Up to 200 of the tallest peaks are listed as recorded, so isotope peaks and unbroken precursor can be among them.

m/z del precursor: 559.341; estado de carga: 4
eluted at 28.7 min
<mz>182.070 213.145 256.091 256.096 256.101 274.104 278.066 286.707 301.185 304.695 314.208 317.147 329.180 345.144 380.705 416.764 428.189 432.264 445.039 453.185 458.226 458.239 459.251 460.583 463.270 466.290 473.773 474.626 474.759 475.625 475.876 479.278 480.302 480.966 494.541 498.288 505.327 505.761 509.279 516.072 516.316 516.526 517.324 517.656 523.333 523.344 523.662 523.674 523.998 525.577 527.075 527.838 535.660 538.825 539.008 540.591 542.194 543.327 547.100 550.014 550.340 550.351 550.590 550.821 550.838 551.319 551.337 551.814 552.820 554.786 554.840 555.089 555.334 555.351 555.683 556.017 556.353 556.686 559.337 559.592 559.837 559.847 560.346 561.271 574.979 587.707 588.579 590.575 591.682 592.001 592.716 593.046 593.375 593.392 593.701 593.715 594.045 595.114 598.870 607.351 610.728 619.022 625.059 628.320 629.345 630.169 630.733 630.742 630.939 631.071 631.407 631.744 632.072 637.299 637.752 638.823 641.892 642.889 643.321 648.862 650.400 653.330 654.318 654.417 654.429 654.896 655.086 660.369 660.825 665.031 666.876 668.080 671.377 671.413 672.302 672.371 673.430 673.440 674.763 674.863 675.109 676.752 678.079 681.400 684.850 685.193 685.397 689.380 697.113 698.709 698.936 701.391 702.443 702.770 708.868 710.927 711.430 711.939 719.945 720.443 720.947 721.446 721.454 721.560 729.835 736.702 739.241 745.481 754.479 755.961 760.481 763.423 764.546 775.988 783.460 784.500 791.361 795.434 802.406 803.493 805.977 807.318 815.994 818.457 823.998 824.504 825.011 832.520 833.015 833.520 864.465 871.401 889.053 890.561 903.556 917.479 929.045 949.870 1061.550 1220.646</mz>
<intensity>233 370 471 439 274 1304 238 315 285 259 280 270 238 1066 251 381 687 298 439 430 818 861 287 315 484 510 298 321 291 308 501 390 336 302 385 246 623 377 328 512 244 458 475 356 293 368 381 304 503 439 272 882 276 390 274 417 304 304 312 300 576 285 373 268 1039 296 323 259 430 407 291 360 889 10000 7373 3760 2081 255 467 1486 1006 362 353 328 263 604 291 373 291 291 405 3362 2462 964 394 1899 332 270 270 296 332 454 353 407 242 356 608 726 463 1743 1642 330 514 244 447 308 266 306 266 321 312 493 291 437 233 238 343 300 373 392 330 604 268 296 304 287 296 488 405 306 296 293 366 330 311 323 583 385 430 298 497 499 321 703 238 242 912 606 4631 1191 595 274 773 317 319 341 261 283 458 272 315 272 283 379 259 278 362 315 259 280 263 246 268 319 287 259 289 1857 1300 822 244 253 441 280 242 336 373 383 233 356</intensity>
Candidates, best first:
1) (ac)-SSGALLPKPQMRGLLAKRLR [highly likely]
PTMs: acetylation on the N-terminus
Chemical formula: C98H176N32O25S
Share of listed intensity explained: 46%
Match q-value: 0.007
Source protein: Cytochrome c oxidase subunit 6C (Cox6c, Q9CPQ1)
Species: Mus musculus
Measured neutral mass: 2233.335 Da
Matched peaks:
b3-H2O: 256.091
b3: 274.104
y4++: 286.707
a4: 317.147
b4: 345.144
b5: 458.226
y12+++: 480.302
y19++++: 527.075
prec-H2O++++: 554.840
prec-NH3++++: 555.089
y14+++: 555.351
y14+++ M+1: 555.683
y14+++ M+2: 556.017
y14+++ M+3: 556.353
prec++++: 559.337
y15+++: 593.046
y15+++ M+1: 593.375
y15+++ M+2: 593.715
y15+++ M+3: 594.045
y10-NH3++: 598.870
y16+++: 630.733
y17+++: 654.417
y11++: 671.413
y18+++: 673.430
b13-NH3++: 674.863
y19+++: 702.443
y12-NH3++: 711.430
y12++: 719.945
y12++ M+1: 720.443
y12++ M+2: 720.947
y12++ M+3: 721.446
y12++ M+3: 721.454
y14-NH3++: 823.998
y14-NH3++ M+1: 824.504
y14-NH3++ M+2: 825.011
y14++: 832.520
y14++ M+1: 833.015
y14++ M+2: 833.520
y15++: 889.053

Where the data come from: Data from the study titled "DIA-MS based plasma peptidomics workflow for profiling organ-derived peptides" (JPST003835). Source organism: Mus musculus. Sample details: material: liver; extract: endogenous peptide extract. Was there a digestion step? No, the peptides were measured without protease treatment. Mass spectrometer: timsTOF HT.